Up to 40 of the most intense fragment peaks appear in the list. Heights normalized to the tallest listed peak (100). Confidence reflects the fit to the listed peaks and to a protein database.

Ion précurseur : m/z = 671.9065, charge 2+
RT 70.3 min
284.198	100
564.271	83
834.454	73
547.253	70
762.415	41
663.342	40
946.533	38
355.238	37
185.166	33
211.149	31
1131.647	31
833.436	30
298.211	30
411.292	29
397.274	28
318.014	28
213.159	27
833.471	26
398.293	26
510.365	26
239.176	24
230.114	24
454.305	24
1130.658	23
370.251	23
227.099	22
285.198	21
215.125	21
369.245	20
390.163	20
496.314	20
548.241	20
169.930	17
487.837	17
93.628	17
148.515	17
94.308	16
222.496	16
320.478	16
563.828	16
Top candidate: LVALLAVVPEYR
How sure: confident
Alternative assignments: none
Chemical formula: C64H107N15O16
Calculated monoisotopic mass: 1341.8020 Da
Share of listed intensity explained: 48%
Bonds covered: 7 of 11
Species: Chlamydomonas reinhardtii
Observed mass: 1341.798 Da
Order not fixed by the main ion series: L1-V2, P9-R12
Assigned peaks: 185.166: a2 | 213.159: b2 | 284.198: b3 | 298.211: int(ALL) | 390.163: int(PEY) | 397.274: b4 | 510.365: b5 | 547.253: y4-NH3 | 564.271: y4 | 663.342: y5 | 762.415: y6 | 833.436: y7 | 946.533: y8 | 1130.658: y10

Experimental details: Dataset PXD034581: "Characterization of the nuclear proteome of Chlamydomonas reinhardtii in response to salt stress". Material from Chlamydomonas reinhardtii was analysed. Sample details: strain: CC-503 cw92 mt+; material: cells; extract: nuclear proteins; medium: TAP medium; time: 24 h. The proteins underwent trypsin digestion. Mass spectrometer: maXis.